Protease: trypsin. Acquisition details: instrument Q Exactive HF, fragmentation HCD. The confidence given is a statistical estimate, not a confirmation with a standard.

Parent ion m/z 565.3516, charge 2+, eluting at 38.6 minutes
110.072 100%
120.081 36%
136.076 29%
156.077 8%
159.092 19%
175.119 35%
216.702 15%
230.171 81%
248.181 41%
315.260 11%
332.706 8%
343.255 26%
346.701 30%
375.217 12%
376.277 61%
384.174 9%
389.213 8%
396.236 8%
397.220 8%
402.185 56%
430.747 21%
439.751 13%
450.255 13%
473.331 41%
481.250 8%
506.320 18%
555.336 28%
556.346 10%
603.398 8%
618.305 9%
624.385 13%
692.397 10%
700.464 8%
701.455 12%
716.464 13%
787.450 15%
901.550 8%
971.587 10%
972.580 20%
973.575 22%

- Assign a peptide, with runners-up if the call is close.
  #1 [TMT6plex]-LYPLPAAR 0.95

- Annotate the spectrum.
  136.076  Imm-Y
175.119  y(1)
230.171  intact tag
315.260  a(1)
343.255  b(1)
396.236  y(4)-H2O
397.220  y(4)-NH3
506.320  b(2)
556.346  precursor-H2O 2+
624.385  y(6)
716.464  b(4)
787.450  y(7)

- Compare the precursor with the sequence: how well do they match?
  With a calculated m/z of 565.3502, the error comes to +2.5 ppm.